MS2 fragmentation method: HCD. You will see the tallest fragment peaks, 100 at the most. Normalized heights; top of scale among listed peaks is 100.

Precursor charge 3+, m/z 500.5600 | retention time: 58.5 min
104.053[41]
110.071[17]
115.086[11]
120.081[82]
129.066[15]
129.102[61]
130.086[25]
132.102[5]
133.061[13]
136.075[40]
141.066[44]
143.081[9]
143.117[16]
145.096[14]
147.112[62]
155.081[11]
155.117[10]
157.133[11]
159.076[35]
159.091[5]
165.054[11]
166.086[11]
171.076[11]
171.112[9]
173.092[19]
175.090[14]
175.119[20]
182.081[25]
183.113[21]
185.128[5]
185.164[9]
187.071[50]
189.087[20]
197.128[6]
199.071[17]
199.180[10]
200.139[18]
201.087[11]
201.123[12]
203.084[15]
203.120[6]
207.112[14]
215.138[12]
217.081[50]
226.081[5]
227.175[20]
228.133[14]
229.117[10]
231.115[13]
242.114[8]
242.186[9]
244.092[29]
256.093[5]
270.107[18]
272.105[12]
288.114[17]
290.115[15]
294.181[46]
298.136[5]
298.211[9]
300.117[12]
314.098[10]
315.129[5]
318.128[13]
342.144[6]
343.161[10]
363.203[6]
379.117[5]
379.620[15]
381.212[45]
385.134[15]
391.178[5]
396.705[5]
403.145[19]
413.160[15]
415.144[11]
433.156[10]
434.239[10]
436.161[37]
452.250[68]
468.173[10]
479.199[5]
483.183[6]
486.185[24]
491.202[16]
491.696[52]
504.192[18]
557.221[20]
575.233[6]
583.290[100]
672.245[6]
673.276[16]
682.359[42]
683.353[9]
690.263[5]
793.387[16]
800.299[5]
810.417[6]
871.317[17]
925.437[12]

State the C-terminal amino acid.
K = lysine.

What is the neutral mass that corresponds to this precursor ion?
1498.658 Da, calculated as (m/z − 1.00728) × 3.

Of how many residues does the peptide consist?
14 residues.

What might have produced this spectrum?
ADTDTADQVMASFK (99%)

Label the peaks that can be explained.
104.053 [immonium M], 120.081 [immonium F], 129.102 [y1-H2O], 130.086 [y1-NH3], 145.096 [int. TA-CO], 147.112 [y1], 155.081 [int. TA-H2O], 159.076 [a2], 173.092 [int. TA], 175.090 [int. MA-CO], 187.071 [b2], 189.087 [int. DT-CO], 199.071 [int. DT-H2O], 200.139 [int. QV-CO], 203.084 [int. MA], 203.120 [int. VM-CO], 217.081 [int. DT], 228.133 [int. QV], 231.115 [int. VM], 244.092 [int. DQ], 270.107 [b3-H2O], 272.105 [int. MAS-H2O], 290.115 [int. MAS], 294.181 [y2], 300.117 [int. TDT-H2O], 315.129 [int. ADQ], 318.128 [int. TDT], 343.161 [int. DQV], 363.203 [y3-H2O], 381.212 [y3], 385.134 [b4-H2O], 396.705 [y7-H2O²⁺], 403.145 [b4], 433.156 [int. DTDT], 434.239 [y4-H2O], 452.250 [y4], 486.185 [b5-H2O], 504.192 [b5], 557.221 [b6-H2O], 575.233 [b6], 583.290 [y5], 672.245 [b7-H2O], 682.359 [y6], 690.263 [b7], 793.387 [y7-NH3], 800.299 [b8-H2O], 810.417 [y7], 925.437 [y8]

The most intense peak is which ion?
For m/z 583.290, the assignment is y5: the last 5 residues (MASFK), charge 1+.